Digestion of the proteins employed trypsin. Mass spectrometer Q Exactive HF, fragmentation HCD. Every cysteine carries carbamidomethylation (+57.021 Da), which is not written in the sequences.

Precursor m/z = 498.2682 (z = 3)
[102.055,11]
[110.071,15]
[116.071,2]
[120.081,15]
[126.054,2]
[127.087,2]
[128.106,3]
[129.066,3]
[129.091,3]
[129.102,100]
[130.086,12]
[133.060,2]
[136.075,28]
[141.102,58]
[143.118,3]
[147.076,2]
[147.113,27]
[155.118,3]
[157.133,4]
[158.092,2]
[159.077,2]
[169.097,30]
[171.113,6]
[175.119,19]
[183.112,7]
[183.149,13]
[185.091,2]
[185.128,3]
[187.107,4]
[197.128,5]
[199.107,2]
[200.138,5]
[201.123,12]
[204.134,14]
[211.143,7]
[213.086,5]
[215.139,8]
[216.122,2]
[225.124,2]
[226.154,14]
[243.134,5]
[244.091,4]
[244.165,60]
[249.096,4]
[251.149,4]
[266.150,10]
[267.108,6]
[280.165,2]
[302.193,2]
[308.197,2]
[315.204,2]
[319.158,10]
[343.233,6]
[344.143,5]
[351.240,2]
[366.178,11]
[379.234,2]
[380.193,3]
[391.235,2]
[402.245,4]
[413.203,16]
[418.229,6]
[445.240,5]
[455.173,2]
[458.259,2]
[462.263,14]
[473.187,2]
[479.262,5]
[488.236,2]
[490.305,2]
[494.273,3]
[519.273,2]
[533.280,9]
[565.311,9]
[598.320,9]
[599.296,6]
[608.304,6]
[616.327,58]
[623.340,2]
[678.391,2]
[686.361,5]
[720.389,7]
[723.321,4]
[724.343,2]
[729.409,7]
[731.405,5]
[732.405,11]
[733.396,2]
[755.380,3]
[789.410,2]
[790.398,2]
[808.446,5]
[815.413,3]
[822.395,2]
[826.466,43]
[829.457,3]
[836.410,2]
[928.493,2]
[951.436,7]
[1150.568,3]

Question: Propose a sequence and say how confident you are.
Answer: AKVEHLELDDVPK
Match probability: 90%

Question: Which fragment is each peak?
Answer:
y1 +K	147.113
y2 +P	244.165
y3 +V	343.233
y4 +D	458.259
y6 +LD	686.361
y7 +E	815.413
y8 +L	928.493
y9++ +H	533.280
b2 +AK	200.138
b5 +VEH	565.311
b6 +L	678.391
b10	1150.568
y1-H2O	129.102
y1-NH3	130.086
y2-H2O	226.154
b2-NH3	183.112
b3-H2O++	141.102
b7-NH3	790.398
int LDD	344.143
int VEH	366.178
int EHL	380.193
int ELDD	473.187
int VEHL	479.262
int KVEH	494.273
E immonium	102.055
H immonium	110.071

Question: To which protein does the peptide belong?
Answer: Uncharacterized protein (PTTT1_LOCUS21643, A0A8J9TC87), residues 178 to 190.

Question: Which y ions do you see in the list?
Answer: y1, y2, y3, y4, y6, y7, y8 and y9.

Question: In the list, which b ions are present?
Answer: b2, b5, b6 and b10.